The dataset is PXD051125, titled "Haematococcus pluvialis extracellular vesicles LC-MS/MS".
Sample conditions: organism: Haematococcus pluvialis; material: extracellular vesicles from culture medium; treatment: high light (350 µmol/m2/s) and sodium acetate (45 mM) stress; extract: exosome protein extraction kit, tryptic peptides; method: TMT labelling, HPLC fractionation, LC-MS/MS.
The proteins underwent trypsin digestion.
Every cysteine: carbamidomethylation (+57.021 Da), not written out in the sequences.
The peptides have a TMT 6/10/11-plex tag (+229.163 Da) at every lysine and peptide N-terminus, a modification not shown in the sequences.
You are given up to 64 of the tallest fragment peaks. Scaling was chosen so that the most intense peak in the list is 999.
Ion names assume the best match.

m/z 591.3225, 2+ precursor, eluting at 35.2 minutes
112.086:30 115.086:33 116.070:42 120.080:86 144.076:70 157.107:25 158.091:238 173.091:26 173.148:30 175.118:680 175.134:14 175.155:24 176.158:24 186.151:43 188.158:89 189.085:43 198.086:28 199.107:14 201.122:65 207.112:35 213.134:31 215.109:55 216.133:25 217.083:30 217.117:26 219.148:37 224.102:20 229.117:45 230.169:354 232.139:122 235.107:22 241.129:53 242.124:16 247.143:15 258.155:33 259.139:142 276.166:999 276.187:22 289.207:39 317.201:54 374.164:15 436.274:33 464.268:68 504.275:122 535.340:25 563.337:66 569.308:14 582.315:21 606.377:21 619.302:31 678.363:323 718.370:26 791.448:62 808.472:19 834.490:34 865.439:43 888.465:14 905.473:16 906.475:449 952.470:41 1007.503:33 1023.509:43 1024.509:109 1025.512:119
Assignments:
112.086 R-17 immonium
120.080 F immonium
157.107 y1-18
158.091 y1-17
175.118 y1
189.085 int(DT-28)
201.122 int(DL-28)
217.083 int(DT)
219.148 int(FV-28)
229.117 int(DL)
230.169 whole tag
247.143 int(FV)
258.155 y2-18
259.139 y2-17
276.166 y2
289.207 a1
317.201 b1
374.164 y3-17
436.274 a2
464.268 b2
504.275 y4
535.340 a3
563.337 b3
582.315 parent-18^2
619.302 y5
678.363 b4
718.370 y6
791.448 b5
865.439 y7
888.465 b6-18
906.475 b6
Putative IDs: {"SFVDLDTR": 0.99}
Monoisotopic mass: 1180.6291 Da
Error: +1.1 ppm
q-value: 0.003
From protein: ATP synthase subunit beta, chloroplastic (atpB, A0A0S2IDH6)
Position in protein: 128-135
Measured neutral mass: 1180.630 Da
Order not shown by the fragments: none